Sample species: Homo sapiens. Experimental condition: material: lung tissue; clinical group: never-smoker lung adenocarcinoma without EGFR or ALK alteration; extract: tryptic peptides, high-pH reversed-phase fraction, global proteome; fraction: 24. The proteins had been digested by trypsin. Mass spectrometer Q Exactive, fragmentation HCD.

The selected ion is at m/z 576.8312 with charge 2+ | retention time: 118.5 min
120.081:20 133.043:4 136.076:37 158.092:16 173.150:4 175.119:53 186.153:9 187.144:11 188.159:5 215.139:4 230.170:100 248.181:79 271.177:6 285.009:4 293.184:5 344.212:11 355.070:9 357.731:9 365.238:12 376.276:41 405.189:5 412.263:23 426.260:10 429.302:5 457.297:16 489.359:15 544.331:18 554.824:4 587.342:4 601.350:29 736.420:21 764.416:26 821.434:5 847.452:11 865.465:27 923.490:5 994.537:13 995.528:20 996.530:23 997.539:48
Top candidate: (+229.16)-GGISGYTLR
How sure: very strong
Error: -2.0 ppm
Matched intensity: 49%
Bond coverage: 7 of 8
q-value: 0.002
Taxon: Homo sapiens
Measured neutral mass: 1151.648 Da
Interpreted peaks: 175.119: y1, 344.212: b2, 457.297: b3, 544.331: b4, 601.350: b5, 764.416: b6, 865.465: b7, 158.092: y1-NH3, 271.177: y2-NH3, 847.452: b7-H2O, 429.302: a3, 736.420: a6, 136.076: imm Y, 230.170: whole tag